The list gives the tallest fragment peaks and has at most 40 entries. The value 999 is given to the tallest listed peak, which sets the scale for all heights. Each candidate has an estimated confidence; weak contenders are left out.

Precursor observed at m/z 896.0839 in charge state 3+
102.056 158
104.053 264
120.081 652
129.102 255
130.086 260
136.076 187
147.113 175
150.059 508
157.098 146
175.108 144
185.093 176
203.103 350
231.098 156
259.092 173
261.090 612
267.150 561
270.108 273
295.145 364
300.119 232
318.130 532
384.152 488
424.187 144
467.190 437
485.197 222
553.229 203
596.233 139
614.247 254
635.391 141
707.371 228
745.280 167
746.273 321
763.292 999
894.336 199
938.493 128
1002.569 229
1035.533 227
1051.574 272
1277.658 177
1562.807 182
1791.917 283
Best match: TTDVTGIIHLPEGVEMVMPGDNTEM - fairly confident
Formula: C113H184N28O41S3; Theoretical neutral mass: 2685.2336 Da; Explained intensity: 58%; Bonds covered: 8 of 24; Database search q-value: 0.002; Organism: Bacillus subtilis; Order taken from the database: V4-H9, P11-E15, M16-V17, P19-E24
Fragment annotation:
102.056	E immonium
104.053	M immonium
129.102	GV-CO internal
150.059	y(1)
157.098	GV internal
175.108	a(2)
185.093	b(2)-H2O
203.103	b(2)
231.098	TE internal
261.090	y(2)-H2O
270.108	PGD internal
300.119	b(3)-H2O
318.130	b(3)
384.152	PGDN internal
485.197	PGDNT internal
745.280	y(7)-H2O
746.273	y(7)-NH3
763.292	y(7)
894.336	y(8)
938.493	b(9)
1051.574	b(10)
1562.807	b(15)

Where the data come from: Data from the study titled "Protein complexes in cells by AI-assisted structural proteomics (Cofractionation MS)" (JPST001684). This sample is of Bacillus subtilis subsp. subtilis str. 168 origin. Conditions of this sample: strain: 168. The enzyme used for digestion was trypsin. Spectrometer: Q Exactive.